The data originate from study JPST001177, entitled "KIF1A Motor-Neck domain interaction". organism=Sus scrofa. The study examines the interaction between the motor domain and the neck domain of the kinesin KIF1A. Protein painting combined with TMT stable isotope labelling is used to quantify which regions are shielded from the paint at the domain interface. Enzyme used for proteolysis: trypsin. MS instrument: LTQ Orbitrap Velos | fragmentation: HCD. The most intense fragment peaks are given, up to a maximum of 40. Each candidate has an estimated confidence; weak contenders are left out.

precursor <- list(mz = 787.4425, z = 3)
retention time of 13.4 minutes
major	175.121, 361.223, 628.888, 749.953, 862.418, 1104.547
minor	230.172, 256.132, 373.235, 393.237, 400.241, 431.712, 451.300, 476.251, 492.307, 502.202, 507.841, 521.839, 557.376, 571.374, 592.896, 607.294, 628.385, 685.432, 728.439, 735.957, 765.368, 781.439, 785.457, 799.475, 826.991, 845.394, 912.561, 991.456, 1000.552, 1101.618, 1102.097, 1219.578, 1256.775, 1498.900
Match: [+229.1629]-YVPRAILVDLEPGTMDSVR
Certainty: 99%
Other candidates: nothing close
Chemical formula: C102[13C]4H175N26[15N]O31S
Theoretical neutral mass: 2359.2773 Da
Mass error: +12.0 ppm
Explained intensity: 88%
Bond coverage: 14 of 18
Neutral mass: 2359.306 Da
Stretches of unproven order: P3-R4, A5-L7, S17-V18
Matched peaks: 175.121 [y1], 230.172 [tag ion], 256.132 [internal PGT], 361.223 [y3], 373.235 [b4²⁺], 393.237 [b1], 400.241 [b5-NH3²⁺], 431.712 [y8²⁺], 476.251 [y4], 492.307 [b2], 502.202 [internal PGTMD], 521.839 [b7²⁺], 571.374 [b8²⁺], 607.294 [y5], 628.888 [b9²⁺], 685.432 [b10²⁺], 728.439 [b4-NH3], 749.953 [b11²⁺], 765.368 [y7], 781.439 [precursor-H2O³⁺], 799.475 [b5-NH3], 826.991 [b13²⁺], 845.394 [y8-NH3], 862.418 [y8], 912.561 [b6-NH3], 991.456 [y9], 1000.552 [b16²⁺], 1104.547 [y10], 1219.578 [y11], 1256.775 [b9], 1498.900 [b11]